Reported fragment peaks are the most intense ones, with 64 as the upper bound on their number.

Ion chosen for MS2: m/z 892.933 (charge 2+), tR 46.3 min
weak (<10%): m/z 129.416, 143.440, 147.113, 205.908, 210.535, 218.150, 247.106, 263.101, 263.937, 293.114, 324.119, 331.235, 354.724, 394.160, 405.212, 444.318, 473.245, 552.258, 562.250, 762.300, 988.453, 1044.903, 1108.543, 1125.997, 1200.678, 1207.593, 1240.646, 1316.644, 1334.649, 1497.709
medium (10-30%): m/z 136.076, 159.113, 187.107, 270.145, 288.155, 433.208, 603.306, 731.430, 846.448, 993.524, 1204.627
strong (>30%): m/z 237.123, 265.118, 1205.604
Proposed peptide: SVTYEPDFN[Deamidated]SAELLAK, secure
Elemental formula: C80H121N17O29
Share of listed intensity explained: 83%
Bonds covered: 12 of 15
Protein match: Protein associated with UVRAG as autophagy enhancer (RUBCNL, Q9H714)
Protein positions: 329-344
Order not shown by the fragments: S1-V2, S10-E12
Assignments: y(1) at 147.11, y(2) at 218.15, y(3) at 331.24, y(4) at 444.32, y(7) at 731.43, y(8) at 846.45, y(9) at 993.52, y(10) at 1108.54, y(11) at 1205.60, y(11)^2 at 603.31, y(12) at 1334.65, y(13) at 1497.71, b(2) at 187.11, b(3) at 288.16, y(12)-H2O at 1316.64, b(3)-H2O at 270.15, b(4)-H2O at 433.21, b(5)-H2O at 562.25, a(2) at 159.11, int(TY-CO) at 237.12, int(TY-H2O) at 247.11, int(DF) at 263.10, int(TY) at 265.12, int(YE) at 293.11, int(TYE) at 394.16, imm Y at 136.08

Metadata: The sample comes from Homo sapiens. The protease here was trypsin. Dissociation method: HCD.